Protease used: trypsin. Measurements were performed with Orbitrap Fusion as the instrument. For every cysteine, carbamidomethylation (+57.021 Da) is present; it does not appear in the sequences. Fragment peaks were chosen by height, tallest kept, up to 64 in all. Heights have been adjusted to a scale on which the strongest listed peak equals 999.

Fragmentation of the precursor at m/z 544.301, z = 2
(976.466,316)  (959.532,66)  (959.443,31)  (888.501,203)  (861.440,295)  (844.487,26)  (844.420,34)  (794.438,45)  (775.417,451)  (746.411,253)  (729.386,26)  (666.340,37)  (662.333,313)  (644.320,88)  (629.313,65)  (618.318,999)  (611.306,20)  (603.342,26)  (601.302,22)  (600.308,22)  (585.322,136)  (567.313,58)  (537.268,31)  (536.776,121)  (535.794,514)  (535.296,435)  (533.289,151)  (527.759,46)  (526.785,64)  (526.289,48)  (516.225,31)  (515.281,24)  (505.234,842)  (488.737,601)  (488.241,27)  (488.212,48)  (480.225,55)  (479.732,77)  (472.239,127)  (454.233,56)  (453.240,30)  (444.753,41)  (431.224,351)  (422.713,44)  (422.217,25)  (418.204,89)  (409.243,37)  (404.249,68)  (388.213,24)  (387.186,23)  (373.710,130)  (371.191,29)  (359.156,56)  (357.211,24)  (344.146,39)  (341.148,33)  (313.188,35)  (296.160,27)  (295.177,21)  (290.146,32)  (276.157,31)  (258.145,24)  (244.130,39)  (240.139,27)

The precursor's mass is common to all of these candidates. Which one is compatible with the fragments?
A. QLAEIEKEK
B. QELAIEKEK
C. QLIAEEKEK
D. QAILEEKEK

D (QAILEEKEK).

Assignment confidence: 99%
Peak annotations:
- 258.145: y_2-H2O
- 276.157: y_2
- 295.177: b_3-H2O
- 296.160: b_3-NH3
- 313.188: b_3
- 387.186: internal EEK
- 388.213: y_6^2
- 404.249: y_3
- 409.243: b_4-NH3
- 444.753: y_7^2
- 515.281: y_4-H2O
- 516.225: internal EEKE
- 533.289: y_4
- 535.296: prec-H2O^2
- 535.794: prec-H2O^2 iso1
- 644.320: y_5-H2O
- 662.333: y_5
- 666.340: b_6-H2O
- 775.417: y_6
- 794.438: b_7-H2O
- 888.501: y_7
- 959.532: y_8